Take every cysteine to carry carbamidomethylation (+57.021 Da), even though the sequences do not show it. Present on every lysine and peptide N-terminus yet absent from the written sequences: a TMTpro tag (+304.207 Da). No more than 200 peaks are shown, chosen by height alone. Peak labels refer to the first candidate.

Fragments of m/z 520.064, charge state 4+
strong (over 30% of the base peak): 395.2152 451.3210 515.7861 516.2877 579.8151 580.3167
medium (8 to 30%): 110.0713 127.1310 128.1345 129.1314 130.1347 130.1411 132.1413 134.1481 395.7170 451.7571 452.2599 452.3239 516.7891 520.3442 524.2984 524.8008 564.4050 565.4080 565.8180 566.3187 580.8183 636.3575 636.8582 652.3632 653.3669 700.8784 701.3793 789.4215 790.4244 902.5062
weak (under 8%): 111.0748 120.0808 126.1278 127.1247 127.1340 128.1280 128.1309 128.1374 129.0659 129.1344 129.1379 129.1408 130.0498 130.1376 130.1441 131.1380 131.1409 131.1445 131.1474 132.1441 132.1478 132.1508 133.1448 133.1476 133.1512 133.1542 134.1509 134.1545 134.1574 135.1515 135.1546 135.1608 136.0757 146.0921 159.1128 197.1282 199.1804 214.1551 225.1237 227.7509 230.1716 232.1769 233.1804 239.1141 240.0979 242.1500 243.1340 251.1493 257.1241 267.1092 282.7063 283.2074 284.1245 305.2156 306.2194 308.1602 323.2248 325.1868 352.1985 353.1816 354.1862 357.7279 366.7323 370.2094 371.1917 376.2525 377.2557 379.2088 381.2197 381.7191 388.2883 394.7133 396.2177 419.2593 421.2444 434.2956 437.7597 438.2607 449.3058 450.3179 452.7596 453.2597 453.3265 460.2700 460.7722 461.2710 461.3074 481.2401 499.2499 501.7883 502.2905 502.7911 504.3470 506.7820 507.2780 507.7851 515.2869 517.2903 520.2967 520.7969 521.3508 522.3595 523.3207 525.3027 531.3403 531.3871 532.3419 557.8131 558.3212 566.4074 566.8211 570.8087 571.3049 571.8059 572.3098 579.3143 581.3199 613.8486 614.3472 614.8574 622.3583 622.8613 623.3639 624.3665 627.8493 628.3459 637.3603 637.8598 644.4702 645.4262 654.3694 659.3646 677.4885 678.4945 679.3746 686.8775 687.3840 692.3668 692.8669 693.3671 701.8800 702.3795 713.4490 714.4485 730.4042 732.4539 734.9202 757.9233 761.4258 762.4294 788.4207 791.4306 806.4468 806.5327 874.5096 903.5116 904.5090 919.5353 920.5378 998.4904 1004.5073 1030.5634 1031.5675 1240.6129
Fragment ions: 451.3210 y1 +K; 564.4050 y2 +I; 282.7063 y2²⁺; 677.4885 y3 +L; 806.5327 y4 +E; 376.2525 b1 +A; 523.3207 b2 +F; 652.3632 b3 +E; 789.4215 b4 +H; 395.2152 b4²⁺; 902.5062 b5 +L; 451.7571 b5²⁺; 1030.5634 b6 +Q; 515.7861 b6²⁺; 579.8151 b7²⁺ +Q; 636.3575 b8²⁺ +L; 700.8784 b9²⁺ +E; 434.2956 y1-NH3; 506.7820 b6-H2O²⁺; 507.2780 b6-NH3²⁺; 570.8087 b7-H2O²⁺; 571.3049 b7-NH3²⁺; 627.8493 b8-NH3²⁺; 692.3668 b9-NH3²⁺; 624.3665 a3; 761.4258 a4; 874.5096 a5; 214.1551 internal LQ-CO; 225.1237 internal LE-H2O; 239.1141 internal EH-CO; 242.1500 internal LQ; 243.1340 internal LE; 251.1493 internal HL; 257.1241 internal QQ; 267.1092 internal EH; 353.1816 internal QLE-H2O; 370.2094 internal LQQ; 371.1917 internal QLE; 379.2088 internal HLQ; 499.2499 internal QQLE; 110.0713 immonium H; 120.0808 immonium F; 305.2156 intact tag; 126.1278 tag reporter; 127.1247 tag reporter; 127.1310 tag reporter; 127.1340 tag reporter; 128.1280 tag reporter; 128.1309 tag reporter; 128.1345 tag reporter; 128.1374 tag reporter; 129.1314 tag reporter; 129.1344 tag reporter; 129.1379 tag reporter; 129.1408 tag reporter; 130.1347 tag reporter; 130.1376 tag reporter; 130.1411 tag reporter; 130.1441 tag reporter; 131.1380 tag reporter; 131.1409 tag reporter; 131.1445 tag reporter; 131.1474 tag reporter; 132.1413 tag reporter; 132.1441 tag reporter; 132.1478 tag reporter; 132.1508 tag reporter; 133.1448 tag reporter; 133.1476 tag reporter; 133.1512 tag reporter; 133.1542 tag reporter; 134.1481 tag reporter; 134.1509 tag reporter; 134.1545 tag reporter; 134.1574 tag reporter; 135.1515 tag reporter; 135.1546 tag reporter; 135.1608 tag reporter; 111.0748 immonium H iso1; 283.2074 y2²⁺ iso1; 306.2194 intact tag iso1; 354.1862 internal QLE-H2O iso1; 377.2557 b1 iso1; 395.7170 b4²⁺ iso1; 396.2177 b4²⁺ iso2; 452.2599 b5²⁺ iso1; 452.3239 y1 iso1; 452.7596 b5²⁺ iso2; 453.2597 b5²⁺ iso3; 453.3265 y1 iso2; 516.2877 b6²⁺ iso1; 516.7891 b6²⁺ iso2; 517.2903 b6²⁺ iso3; 565.4080 y2 iso1; 566.4074 y2 iso2; 571.8059 b7-NH3²⁺ iso1; 572.3098 b7-NH3²⁺ iso2; 580.3167 b7²⁺ iso1; 580.8183 b7²⁺ iso2; 581.3199 b7²⁺ iso3; 628.3459 b8-NH3²⁺ iso1; 636.8582 b8²⁺ iso1; 637.3603 b8²⁺ iso2; 637.8598 b8²⁺ iso3; 653.3669 b3 iso1; 654.3694 b3 iso2; 678.4945 y3 iso1; 692.8669 b9-NH3²⁺ iso1; 693.3671 b9-NH3²⁺ iso2; 701.3793 b9²⁺ iso1; 701.8800 b9²⁺ iso2; 702.3795 b9²⁺ iso3; 762.4294 a4 iso1; 790.4244 b4 iso1; 791.4306 b4 iso2; 903.5116 b5 iso1; 904.5090 b5 iso2; 1031.5675 b6 iso1
Suggested sequence: AFEHLQQLELIK, 99%
Molecular formula: C84[13C]14H159N19[15N]4O25
Backbone bonds with an ion: 11 of 11
Source protein: Origin recognition complex subunit 4 (ORC4, O43929)
Residues: 375-386

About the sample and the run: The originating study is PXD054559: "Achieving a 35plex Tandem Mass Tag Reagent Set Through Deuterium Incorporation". Organism(s): Homo sapiens. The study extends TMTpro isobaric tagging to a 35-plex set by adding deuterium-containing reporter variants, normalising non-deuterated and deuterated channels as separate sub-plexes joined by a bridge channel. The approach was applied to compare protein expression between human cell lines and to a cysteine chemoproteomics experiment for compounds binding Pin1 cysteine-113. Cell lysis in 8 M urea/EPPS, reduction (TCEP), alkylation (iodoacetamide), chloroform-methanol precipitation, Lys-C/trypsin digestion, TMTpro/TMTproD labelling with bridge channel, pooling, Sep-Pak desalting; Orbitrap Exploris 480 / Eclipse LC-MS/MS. Recorded for this sample: material: cells. Proteolysis: trypsin. Fragmentation by HCD.